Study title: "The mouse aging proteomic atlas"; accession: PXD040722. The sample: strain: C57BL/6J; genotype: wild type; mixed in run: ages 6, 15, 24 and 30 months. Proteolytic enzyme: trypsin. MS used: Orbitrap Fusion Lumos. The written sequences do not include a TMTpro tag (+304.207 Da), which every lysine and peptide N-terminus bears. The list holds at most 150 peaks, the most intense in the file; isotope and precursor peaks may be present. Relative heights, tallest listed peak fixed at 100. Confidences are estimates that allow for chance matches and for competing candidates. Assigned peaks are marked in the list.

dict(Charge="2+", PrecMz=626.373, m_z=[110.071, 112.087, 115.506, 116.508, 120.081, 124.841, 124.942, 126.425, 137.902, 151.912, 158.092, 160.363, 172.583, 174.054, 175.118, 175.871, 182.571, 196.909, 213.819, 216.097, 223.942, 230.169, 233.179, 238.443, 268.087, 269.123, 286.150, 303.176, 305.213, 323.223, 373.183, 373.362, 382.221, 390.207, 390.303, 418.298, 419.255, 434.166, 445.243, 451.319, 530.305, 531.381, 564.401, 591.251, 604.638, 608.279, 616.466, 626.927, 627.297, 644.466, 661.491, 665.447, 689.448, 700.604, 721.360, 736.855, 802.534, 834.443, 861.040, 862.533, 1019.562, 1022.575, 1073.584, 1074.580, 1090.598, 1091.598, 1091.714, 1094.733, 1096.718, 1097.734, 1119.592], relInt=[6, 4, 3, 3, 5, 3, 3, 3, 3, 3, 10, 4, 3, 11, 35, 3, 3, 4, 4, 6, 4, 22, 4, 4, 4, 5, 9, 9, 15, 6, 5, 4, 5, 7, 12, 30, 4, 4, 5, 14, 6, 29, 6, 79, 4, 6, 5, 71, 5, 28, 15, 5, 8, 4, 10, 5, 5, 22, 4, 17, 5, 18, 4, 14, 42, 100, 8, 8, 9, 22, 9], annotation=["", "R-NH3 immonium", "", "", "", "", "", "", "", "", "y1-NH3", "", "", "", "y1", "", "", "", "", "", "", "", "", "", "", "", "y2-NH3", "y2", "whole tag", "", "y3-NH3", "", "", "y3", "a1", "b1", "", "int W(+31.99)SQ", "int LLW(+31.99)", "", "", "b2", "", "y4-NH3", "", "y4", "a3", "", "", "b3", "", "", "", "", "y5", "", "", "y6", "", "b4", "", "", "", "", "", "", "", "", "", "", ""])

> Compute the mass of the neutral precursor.
Result 1250.731 Da; calc: (m/z − 1.00728) × 2.

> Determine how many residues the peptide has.
It has 7 residues.

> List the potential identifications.
LLLW(+31.99)SQR
Conf.: very likely, 90%

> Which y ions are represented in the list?
y1, y2, y3, y4, y5 and y6.

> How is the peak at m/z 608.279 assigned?
The peak at m/z 608.279 comes from y4, that is, the last 4 residues (WSQR), charge 1+.

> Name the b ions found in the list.
b1, b2, b3 and b4.